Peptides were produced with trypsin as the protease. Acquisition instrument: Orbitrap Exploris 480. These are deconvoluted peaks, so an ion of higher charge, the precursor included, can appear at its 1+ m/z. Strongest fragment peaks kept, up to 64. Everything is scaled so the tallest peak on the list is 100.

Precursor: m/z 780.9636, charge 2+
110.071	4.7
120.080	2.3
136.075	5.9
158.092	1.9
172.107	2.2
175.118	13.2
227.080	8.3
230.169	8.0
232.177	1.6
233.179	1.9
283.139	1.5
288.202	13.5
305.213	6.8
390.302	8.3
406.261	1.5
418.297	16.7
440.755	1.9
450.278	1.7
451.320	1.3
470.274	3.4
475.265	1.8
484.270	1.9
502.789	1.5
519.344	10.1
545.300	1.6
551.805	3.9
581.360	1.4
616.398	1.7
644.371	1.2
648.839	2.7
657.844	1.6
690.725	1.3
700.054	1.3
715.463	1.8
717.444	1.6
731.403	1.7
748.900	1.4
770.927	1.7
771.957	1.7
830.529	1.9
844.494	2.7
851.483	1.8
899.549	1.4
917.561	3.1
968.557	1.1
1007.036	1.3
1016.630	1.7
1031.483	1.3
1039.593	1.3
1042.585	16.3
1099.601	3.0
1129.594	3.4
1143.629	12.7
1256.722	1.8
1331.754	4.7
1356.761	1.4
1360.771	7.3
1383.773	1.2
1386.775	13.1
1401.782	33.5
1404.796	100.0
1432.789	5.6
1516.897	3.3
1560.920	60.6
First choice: (+304.21)-LTPTLSVLQER
Chance of being right: 90%
Elemental formula: C63[13C]7H122N16[15N]2O21; Mass error: -5.2 ppm; Explained intensity: 38%; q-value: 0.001; Neutral mass: 1559.913 Da
Ion assignments: [(158.092, "y1-NH3"), (175.118, "y1"), (305.213, "whole tag"), (390.302, "a1"), (418.297, "b1"), (519.344, "b2"), (545.300, "y4"), (616.398, "b3"), (644.371, "y5"), (717.444, "b4"), (731.403, "y6"), (771.957, "precursor-H2O^2"), (830.529, "b5"), (844.494, "y7"), (899.549, "b6-H2O"), (917.561, "b6"), (1016.630, "b7"), (1042.585, "y9"), (1143.629, "y10"), (1560.920, "precursor")]